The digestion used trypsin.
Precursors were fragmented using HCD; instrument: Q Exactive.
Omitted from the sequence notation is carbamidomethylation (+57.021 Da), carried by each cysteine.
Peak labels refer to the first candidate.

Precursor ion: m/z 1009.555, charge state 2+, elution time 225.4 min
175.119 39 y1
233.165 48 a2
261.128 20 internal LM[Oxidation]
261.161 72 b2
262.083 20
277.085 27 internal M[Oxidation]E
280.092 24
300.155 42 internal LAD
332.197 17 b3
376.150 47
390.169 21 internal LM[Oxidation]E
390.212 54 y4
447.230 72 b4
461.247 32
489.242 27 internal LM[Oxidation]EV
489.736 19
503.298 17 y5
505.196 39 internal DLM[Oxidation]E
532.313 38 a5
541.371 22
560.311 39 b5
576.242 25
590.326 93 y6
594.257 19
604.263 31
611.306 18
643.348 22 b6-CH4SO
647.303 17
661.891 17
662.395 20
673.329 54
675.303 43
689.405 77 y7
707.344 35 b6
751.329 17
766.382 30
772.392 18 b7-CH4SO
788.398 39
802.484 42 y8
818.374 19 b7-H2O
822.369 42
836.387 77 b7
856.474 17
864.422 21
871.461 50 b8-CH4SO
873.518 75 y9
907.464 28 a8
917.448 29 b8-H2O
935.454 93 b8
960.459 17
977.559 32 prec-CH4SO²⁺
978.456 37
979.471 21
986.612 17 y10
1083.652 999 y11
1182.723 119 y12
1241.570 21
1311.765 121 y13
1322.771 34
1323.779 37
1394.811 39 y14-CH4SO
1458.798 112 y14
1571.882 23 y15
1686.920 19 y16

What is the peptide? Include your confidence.
  FLADLM[Oxidation]EVPIAIVSLGASR - 99%

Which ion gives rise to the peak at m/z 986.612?
That's y10 at m/z 986.612, in other words the last 10 residues (IAIVSLGASR), charge 1+.